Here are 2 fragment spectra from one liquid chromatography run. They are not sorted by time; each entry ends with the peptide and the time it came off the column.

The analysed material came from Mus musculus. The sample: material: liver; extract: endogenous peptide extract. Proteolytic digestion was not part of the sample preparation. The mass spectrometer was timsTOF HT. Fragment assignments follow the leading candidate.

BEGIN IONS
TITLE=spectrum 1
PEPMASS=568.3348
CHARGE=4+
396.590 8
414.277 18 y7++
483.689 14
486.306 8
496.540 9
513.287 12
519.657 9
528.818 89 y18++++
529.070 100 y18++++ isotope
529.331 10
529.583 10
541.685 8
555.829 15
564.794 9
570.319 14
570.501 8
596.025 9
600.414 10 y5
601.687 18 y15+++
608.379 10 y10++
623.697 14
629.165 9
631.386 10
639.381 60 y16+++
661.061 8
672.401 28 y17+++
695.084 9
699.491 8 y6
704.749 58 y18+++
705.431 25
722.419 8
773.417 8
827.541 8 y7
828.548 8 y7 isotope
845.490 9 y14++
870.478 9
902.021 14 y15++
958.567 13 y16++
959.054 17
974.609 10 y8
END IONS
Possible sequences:
1. ASPVLLAHHEQLFQVARKLL (high)
Eluted at 40.5 min

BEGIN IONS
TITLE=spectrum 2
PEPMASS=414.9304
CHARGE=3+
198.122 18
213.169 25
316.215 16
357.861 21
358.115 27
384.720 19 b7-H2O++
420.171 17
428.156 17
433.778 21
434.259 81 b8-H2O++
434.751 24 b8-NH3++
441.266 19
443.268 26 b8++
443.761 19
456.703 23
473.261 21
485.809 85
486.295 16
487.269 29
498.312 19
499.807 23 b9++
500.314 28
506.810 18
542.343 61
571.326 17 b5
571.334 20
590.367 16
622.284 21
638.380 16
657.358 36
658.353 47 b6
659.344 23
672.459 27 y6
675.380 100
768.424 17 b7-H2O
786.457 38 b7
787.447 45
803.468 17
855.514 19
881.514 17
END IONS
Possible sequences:
1. SRVEVSKVLIL (fairly high)
Eluted at 32.5 min